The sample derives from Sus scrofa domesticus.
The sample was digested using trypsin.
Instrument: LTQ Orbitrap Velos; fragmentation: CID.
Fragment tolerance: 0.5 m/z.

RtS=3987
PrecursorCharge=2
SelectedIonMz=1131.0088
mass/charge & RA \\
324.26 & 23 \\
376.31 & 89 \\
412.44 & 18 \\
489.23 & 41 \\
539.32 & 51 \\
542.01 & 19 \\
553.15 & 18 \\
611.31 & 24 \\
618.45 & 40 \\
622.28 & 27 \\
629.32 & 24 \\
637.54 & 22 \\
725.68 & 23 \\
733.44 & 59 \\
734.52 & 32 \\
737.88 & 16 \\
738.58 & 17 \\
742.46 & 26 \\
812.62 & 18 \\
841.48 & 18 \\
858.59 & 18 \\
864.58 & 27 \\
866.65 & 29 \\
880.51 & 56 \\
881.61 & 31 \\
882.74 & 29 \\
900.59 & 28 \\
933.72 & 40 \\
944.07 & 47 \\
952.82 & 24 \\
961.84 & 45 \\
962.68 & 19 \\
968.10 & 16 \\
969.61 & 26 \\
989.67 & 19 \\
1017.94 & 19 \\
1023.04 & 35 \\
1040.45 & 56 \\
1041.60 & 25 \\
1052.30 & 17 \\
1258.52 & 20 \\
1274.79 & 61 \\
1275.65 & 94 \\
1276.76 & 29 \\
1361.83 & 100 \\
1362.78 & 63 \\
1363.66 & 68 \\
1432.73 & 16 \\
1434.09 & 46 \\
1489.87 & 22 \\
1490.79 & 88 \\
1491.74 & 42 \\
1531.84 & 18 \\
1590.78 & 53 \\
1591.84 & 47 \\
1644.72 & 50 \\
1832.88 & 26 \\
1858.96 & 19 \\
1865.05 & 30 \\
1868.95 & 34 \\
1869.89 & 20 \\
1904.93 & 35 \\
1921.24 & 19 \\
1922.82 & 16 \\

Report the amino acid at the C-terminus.
R = arginine.

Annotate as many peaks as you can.
376.31 (y3), 489.23 (y4), 618.45 (y5), 733.44 (y6), 880.51 (y7), 1040.45 (y8), 1274.79 (y10), 1361.83 (y11), 1432.73 (y12), 1489.87 (y13), 1590.78 (y14), 900.59 (b10), 324.26 (b3-NH3), 969.61 (b11-H2O), 1363.66 (b14-H2O), 734.52 (y6 13C), 881.61 (y7 13C), 1041.60 (y8 13C), 1362.78 (y11 13C), 1591.84 (y14 13C)

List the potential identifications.
NLIGGESTGASFSC(+57.02)FDEINSR
How sure: 0.99